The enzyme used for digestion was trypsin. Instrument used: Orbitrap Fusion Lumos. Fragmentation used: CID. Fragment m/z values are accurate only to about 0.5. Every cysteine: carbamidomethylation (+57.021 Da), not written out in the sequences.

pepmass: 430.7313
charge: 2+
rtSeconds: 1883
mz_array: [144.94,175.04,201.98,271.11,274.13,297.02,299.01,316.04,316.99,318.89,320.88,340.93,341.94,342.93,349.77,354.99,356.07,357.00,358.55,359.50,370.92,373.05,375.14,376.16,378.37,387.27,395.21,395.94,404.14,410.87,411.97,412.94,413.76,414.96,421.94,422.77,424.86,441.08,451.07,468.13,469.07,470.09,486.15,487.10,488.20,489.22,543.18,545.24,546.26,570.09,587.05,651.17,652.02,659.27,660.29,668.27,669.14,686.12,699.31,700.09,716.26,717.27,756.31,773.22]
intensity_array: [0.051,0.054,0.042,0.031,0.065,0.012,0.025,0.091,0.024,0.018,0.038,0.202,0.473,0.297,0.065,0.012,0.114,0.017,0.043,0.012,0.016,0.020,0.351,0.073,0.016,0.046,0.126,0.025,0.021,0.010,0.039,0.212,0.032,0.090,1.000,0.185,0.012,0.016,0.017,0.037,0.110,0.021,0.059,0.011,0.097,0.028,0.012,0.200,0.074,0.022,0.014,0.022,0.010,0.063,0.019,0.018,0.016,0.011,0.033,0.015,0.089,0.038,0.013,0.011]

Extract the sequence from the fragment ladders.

The precursor has m/z 430.7313 and charge 2+, which gives a neutral mass of 859.448 Da.

Stepping through the y ions from the C-terminus, beginning from water plus a proton (19.018):
y1 175.04: +156.02 = R
y2 274.13: +99.09 = V
y3 375.14: +101.01 = T
y4 488.20: +113.06 = L/I
y5 545.24: +57.04 = G
y6 659.27: +114.03 = N
y7 716.26: +56.99 = G
Intact peptide (MH+) less the final y ion: 144.20 = possibly G + S

b ions, from the N-terminus, starting at a proton (1.007):
b2 144.94: +143.93 = possibly G + S
b3 201.98: +57.04 = G
b4 316.04: +114.06 = N
b5 373.05: +57.01 = G
b6 486.15: +113.10 = L/I
Subtract the last b ion from the whole peptide (MH+, less water): 356.29 = a gap, left open

So far the sequence reads [gap 143.93]GNGLTVR, with masses in place of the unread parts. Leu and Ile weigh the same, so both are written L.

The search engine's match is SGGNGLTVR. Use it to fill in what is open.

143.93 Da is SG, whose residues add up to 144.053.
The peptide's calculated mass is 859.451 Da.

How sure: high
Annotation: b2 = 144.94 | y1 = 175.04 | b3 = 201.98 | y2 = 274.13 | b4-NH3 = 299.01 | b4 = 316.04 | b5-NH3 = 356.07 | b5-NH3 M+1 = 357.00 | b5 = 373.05 | y3 = 375.14 | y3 M+1 = 376.16 | y8++ = 387.27 | prec-H2O++ = 421.94 | b6-H2O = 468.13 | b6-NH3 = 469.07 | b6-NH3 M+1 = 470.09 | b6 = 486.15 | b6 M+1 = 487.10 | y4 = 488.20 | y4 M+1 = 489.22 | y5 = 545.24 | y5 M+1 = 546.26 | b7-NH3 = 570.09 | y6 = 659.27 | y6 M+1 = 660.29 | y7-NH3 = 699.31 | y7 = 716.26 | y7 M+1 = 717.27